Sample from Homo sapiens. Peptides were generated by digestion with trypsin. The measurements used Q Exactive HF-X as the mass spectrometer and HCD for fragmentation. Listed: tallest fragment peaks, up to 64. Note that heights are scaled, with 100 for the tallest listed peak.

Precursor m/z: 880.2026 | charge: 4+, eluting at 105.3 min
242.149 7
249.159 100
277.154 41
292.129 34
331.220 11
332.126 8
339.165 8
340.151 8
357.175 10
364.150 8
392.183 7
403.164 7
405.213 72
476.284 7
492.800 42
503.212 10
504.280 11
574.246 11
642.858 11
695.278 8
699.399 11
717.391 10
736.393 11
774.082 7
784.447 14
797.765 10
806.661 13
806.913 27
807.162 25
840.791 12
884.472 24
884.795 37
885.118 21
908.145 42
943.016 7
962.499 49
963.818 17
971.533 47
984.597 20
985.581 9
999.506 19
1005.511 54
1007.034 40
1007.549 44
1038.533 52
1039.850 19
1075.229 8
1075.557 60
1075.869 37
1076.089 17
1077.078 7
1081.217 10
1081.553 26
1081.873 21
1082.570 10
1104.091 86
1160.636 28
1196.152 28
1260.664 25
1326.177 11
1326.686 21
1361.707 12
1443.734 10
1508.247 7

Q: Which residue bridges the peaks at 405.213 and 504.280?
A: The spacing of 99.067 matches valine (V), whose residue mass is 99.068.

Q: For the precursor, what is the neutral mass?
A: Multiplying (m/z − 1.00728) by 4 gives a neutral mass of 3516.781 Da.

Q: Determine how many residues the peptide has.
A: It has 33 residues.

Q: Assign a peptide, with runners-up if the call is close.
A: LYQVEYAMEAIGHAGTCLGILANDGVLLAAERR - 0.99

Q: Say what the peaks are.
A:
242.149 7 int. AIG
249.159 100 a2
277.154 41 b2
292.129 34 int. YQ
331.220 11 y2
332.126 8 int. AME
339.165 8 int. QVE-H2O
340.151 8 unassigned
357.175 10 int. QVE
364.150 8 int. EYA
392.183 7 int. VEY
403.164 7 int. AMEA
405.213 72 b3
476.284 7 a4
492.800 42 y9^2+
503.212 10 unassigned
504.280 11 b4
574.246 11 unassigned
642.858 11 y12^2+
695.278 8 unassigned
699.399 11 y13^2+
717.391 10 y21^3+
736.393 11 y22^3+
774.082 7 y23^3+
784.447 14 y15^2+
797.765 10 y24^3+
806.661 13 unassigned
806.913 27 unassigned
807.162 25 unassigned
840.791 12 y25^3+
884.472 24 y26^3+
884.795 37 unassigned
885.118 21 unassigned
908.145 42 y27^3+
943.016 7 y18^2+
962.499 49 y28^3+
963.818 17 unassigned
971.533 47 y19^2+
984.597 20 y9
985.581 9 unassigned
999.506 19 unassigned
1005.511 54 y29^3+
1007.034 40 y20^2+
1007.549 44 unassigned
1038.533 52 y30^3+
1039.850 19 unassigned
1075.229 8 unassigned
1075.557 60 unassigned
1075.869 37 unassigned
1076.089 17 unassigned
1077.078 7 unassigned
1081.217 10 y31^3+
1081.553 26 y31^3+ M+1
1081.873 21 unassigned
1082.570 10 unassigned
1104.091 86 y22^2+
1160.636 28 y23^2+
1196.152 28 y24^2+
1260.664 25 y25^2+
1326.177 11 y26^2+
1326.686 21 y26^2+ M+1
1361.707 12 y27^2+
1443.734 10 unassigned
1508.247 7 unassigned

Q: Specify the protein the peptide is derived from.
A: Proteasome subunit alpha type-4 (PSMA4, P25789), residues 18 to 50.

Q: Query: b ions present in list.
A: b2, b3 and b4.

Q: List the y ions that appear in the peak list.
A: y2, y9, y12, y13, y15, y18, y19, y20, y21, y22, y23, y24, y25, y26, y27, y28, y29, y30 and y31.